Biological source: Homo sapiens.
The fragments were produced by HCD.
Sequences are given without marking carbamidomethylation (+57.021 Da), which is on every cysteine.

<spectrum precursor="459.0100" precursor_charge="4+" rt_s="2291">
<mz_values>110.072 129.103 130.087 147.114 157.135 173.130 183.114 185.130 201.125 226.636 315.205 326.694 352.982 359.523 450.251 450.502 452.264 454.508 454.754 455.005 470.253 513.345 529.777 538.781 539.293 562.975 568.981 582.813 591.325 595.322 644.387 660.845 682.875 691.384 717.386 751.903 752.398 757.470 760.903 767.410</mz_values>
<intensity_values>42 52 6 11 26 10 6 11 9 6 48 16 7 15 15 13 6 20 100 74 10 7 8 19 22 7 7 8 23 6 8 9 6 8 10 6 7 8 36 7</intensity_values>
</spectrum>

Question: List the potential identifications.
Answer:
1. KALSLMLHTADISHPAK (prob. 99%)

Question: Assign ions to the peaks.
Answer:
110.07	H immonium
129.10	y1-H2O
130.09	y1-NH3
147.11	y1
157.14	int(AL-CO)
183.11	b2-NH3
185.13	int(AL)
201.13	y2-NH3
226.64	y4 2+
315.21	y3
326.69	y6 2+
359.52	y10 3+
452.26	y4
454.51	precursor-H2O 4+
454.75	precursor-NH3 4+
455.01	precursor-NH3 4+ 13C
470.25	y9 2+
513.35	b5
529.78	y10-H2O 2+
538.78	y10 2+
539.29	y5
562.98	b16 3+
568.98	y16 3+
582.81	b11-NH3 2+
591.33	b11 2+
595.32	y11 2+
644.39	b6
660.85	y12 2+
682.88	b13-NH3 2+
691.38	b13 2+
717.39	y13 2+
751.90	y14-H2O 2+
752.40	y14-H2O 2+ 13C
757.47	b7
760.90	y14 2+
767.41	y7

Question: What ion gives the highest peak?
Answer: The annotation at m/z 454.754 is precursor-NH3 4+, which stands for the whole peptide after loss of ammonia.

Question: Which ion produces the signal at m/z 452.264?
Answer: The m/z 452.264 peak is y4, meaning the last 4 residues (HPAK), charge 1+.

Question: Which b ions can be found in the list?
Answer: b5, b6, b7, b11, b13 and b16.